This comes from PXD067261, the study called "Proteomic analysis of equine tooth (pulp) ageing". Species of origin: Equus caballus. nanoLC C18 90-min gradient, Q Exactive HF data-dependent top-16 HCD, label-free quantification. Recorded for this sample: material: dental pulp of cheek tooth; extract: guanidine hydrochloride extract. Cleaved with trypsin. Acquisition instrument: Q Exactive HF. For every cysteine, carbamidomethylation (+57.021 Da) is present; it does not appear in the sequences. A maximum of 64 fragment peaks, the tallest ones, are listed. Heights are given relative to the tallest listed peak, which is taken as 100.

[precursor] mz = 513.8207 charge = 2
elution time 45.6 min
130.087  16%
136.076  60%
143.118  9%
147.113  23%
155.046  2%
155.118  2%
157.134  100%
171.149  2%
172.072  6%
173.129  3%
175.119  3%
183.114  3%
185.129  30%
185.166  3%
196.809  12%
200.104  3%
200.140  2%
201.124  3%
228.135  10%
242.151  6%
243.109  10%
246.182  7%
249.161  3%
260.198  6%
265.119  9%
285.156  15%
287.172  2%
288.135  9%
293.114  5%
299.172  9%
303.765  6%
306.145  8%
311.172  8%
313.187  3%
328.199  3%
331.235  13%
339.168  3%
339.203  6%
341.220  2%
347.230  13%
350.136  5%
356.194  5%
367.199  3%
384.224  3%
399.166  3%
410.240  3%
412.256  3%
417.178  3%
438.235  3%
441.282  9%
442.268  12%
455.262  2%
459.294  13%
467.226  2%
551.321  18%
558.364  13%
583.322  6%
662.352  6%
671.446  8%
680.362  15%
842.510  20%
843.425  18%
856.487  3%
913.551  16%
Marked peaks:
m/z 147.11: y1
m/z 260.20: y2
m/z 331.24: y3
m/z 459.29: y4
m/z 558.36: y5
m/z 671.45: y6
m/z 842.51: y8
m/z 913.55: y9
m/z 185.13: b2
m/z 242.15: b3
m/z 356.19: b4
m/z 130.09: y1-NH3
m/z 441.28: y4-H2O
m/z 442.27: y4-NH3
m/z 339.17: b4-NH3
m/z 551.32: b6-NH3
m/z 157.13: a2
m/z 328.20: a4
m/z 172.07: internal-GN
m/z 200.10: internal-QA
m/z 200.14: internal-NL-CO
m/z 228.14: internal-NL
m/z 243.11: internal-AGN
m/z 285.16: internal-GNL
m/z 299.17: internal-VQA
m/z 313.19: internal-QAL
m/z 341.22: internal-LVQ
m/z 384.22: internal-GNLV
m/z 412.26: internal-LVQA
m/z 455.26: internal-NLVQ
Proposed sequence: LAGNLVQALK (confidence 0.99)
Mods: none | Intensity explained: 60% | Cleavages seen: 9 of 9 | From protein: Integrin beta (ITGB2, A0A5F5PN54) | Position in protein: 250-259 | Order not fixed by the main ion series: none